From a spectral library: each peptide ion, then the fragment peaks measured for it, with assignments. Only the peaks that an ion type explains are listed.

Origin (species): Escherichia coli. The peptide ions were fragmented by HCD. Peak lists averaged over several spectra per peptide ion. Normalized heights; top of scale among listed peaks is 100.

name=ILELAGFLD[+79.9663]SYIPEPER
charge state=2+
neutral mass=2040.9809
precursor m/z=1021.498
120.081;5 [imm. F]
136.076;3 [imm. Y]
175.119;13 [y1]
185.129;5 [int. LA]
199.180;24 [a2]
227.175;32 [b2]
242.150;3 [int. LAG]
276.135;2 [int. AGF]
296.160;3 [int. ELA-18]
314.172;7 [int. ELA]
318.182;2 [int. GFL]
356.218;42 [b3]
371.192;2 [int. ELAG]
384.187;7 [y3-17]
401.214;32 [y3]
427.255;17 [int. LELA]
441.307;2 [a4]
469.303;7 [b4]
512.342;2 [a5]
530.255;2 [y4]
540.338;4 [b5]
569.365;1 [a6]
597.359;4 [b6]
610.282;5 [y5-17]
627.310;100 [y5]
716.432;2 [a7]
740.394;18 [y6]
744.429;8 [b7]
857.510;2 [b8]
903.458;8 [y7]
990.489;23 [y8]
Match confidence: near certain, 99%